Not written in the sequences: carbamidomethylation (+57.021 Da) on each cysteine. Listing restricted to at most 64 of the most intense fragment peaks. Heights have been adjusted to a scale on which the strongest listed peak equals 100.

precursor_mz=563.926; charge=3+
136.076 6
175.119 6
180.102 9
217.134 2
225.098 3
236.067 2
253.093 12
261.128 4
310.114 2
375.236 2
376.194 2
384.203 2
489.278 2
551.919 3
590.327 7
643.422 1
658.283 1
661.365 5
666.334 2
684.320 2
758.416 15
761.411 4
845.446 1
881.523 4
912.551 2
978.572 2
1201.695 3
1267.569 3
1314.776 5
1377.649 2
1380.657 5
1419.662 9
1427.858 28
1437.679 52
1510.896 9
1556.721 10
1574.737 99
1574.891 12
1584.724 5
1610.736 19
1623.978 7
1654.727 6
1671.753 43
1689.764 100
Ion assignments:
- y(1), 175.12
- y(3), 375.24
- y(11), 1267.57
- y(12), 1380.66
- y(13), 1437.68
- y(14), 1574.74
- b(2), 253.09
- b(3), 310.11
- y(13)-H2O, 1419.66
- y(14)-H2O, 1556.72
- a(2), 225.10
- precursor, 1689.76
Peptide matches:
#1 DHGINFIGPNPDSIR, carrying a calcium ion in place of two protons (+37.947 Da) at an undetermined site, probable, 90%

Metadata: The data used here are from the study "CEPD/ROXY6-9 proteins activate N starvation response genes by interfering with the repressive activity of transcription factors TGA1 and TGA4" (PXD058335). Origin (species): Arabidopsis thaliana. Conditions of this sample: strain: Col-0; material: root; treatment: biotin 150 µM, 1 h; extract: streptavidin pull-down of biotinylated proteins. The proteins underwent trypsin digestion. Instrument = Q Exactive HF. These are deconvoluted peaks, so an ion of higher charge, the precursor included, can appear at its 1+ m/z.